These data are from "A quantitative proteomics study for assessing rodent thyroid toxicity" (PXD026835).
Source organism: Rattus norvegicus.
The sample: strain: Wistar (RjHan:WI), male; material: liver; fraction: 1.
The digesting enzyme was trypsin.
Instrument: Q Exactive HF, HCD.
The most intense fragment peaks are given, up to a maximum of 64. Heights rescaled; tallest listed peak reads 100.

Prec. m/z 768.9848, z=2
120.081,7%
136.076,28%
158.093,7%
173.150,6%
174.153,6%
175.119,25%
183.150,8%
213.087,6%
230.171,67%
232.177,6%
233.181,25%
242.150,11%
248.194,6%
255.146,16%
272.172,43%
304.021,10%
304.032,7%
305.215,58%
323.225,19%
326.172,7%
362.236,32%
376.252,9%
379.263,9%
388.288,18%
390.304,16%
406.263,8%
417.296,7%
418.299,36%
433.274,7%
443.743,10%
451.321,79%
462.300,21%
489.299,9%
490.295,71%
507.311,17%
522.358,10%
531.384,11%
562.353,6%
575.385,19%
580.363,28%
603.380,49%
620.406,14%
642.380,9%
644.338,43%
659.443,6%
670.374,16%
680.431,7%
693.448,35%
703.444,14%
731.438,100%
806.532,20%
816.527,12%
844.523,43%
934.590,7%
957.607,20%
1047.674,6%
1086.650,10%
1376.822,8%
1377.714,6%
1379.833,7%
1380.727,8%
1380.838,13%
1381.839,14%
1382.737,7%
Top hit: [+304.2071]-GQLQILEK[+304.2071], very strong, 99%
Modifications: a TMTpro tag on the N-terminus and a TMTpro tag on K8
Formula: C57[13C]14H123N13[15N]4O19
Source protein: Regulator of microtubule dynamics protein 2 (Rmdn2, Q498D5)
Location: 71-78
Peak labels: 242.150: internal-QL, 305.215: intact tag, 362.236: b1, 451.321: y1, 462.300: a2, 490.295: b2, 562.353: y2-H2O, 575.385: a3, 580.363: y2, 603.380: b3, 693.448: y3, 703.444: a4, 731.438: b4, 806.532: y4, 816.527: a5, 844.523: b5, 934.590: y5, 957.607: b6, 1047.674: y6, 1086.650: b7